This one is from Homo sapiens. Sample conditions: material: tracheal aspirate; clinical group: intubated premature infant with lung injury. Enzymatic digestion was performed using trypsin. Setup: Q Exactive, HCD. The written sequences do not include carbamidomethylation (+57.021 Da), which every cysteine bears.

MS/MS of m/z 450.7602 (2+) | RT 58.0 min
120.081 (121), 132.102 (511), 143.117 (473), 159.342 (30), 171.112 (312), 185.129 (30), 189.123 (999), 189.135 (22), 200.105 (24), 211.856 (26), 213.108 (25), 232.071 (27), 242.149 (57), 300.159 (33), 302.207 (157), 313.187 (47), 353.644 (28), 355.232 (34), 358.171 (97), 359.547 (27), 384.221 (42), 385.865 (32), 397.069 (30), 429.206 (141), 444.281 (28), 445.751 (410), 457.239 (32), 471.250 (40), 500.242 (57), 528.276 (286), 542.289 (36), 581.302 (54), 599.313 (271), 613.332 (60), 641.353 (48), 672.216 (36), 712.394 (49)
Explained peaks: {"y1": 132.102, "y2": 189.123, "y3": 302.207, "y5": 444.281, "b2": 171.112, "b3": 242.149, "b5": 457.239, "b6": 528.276, "b7": 599.313, "b8": 712.394, "y4-H2O": 355.232, "b7-H2O": 581.302, "a2": 143.117, "internal AL": 185.129, "internal QA": 200.105, "internal AALG": 313.187, "internal AASQ": 358.171, "internal QAAL": 384.221}
Candidate sequences:
#1 VAASQAALGL (99%)
Chemical formula: C39H69N11O13; Mass error: -2.0 ppm; Backbone bonds with an ion: 7 of 9; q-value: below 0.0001; Protein: Albumin (ALB, P02768); Organism: Homo sapiens; Peptide ends: one end was not made by the enzyme; Stretches of unproven order: V1-A2, S4-Q5